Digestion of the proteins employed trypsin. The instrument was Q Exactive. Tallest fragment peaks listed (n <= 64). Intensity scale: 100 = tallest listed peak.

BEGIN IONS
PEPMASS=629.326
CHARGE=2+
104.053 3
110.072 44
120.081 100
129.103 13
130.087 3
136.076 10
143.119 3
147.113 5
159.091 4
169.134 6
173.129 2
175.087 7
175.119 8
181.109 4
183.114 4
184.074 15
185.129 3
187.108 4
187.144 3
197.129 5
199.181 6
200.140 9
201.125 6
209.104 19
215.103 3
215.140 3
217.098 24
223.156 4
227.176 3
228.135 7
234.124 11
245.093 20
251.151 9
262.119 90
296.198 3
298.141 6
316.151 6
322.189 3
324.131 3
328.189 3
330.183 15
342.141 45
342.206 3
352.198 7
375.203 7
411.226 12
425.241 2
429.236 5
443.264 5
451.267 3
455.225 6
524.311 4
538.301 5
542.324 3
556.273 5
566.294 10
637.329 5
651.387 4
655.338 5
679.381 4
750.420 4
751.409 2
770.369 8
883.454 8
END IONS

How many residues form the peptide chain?
The peptide is 11 residues long.

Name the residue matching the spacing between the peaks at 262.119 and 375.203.
The distance between the peaks is 113.084, which fits the residue mass of leucine or isoleucine (L/I), 113.084.

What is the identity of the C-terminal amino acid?
Aspartate, written D.

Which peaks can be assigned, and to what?
110.072: imm H
120.081: imm F
173.129: int. VT-CO
181.109: int. HA-CO
183.114: int. VT-H2O
187.108: int. DV-CO
187.144: int. TL-CO
197.129: int. TL-H2O
199.181: int. IL-CO
200.140: int. NI-CO
201.125: int. VT
209.104: int. HA
215.103: int. DV
215.140: int. TL
223.156: int. LH-CO
227.176: int. IL
228.135: int. NI
234.124: a2
245.093: b2-NH3
251.151: int. LH
262.119: b2
298.141: int. DVT-H2O
316.151: int. DVT
322.189: int. LHA
324.131: y3-H2O
328.189: int. LDV
342.141: y3
352.198: int. TLH
375.203: b3
429.236: int. LDVT
451.267: int. VTLH
455.225: y4
556.273: y5
637.329: y6-H2O
655.338: y6
770.369: y7
883.454: y8

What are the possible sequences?
FNILDVTLHAD
Confidence: 99%

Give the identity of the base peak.
Identity of m/z 120.081: imm F - the immonium ion of phenylalanine.

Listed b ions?
b2 and b3.

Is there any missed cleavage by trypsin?
No, none.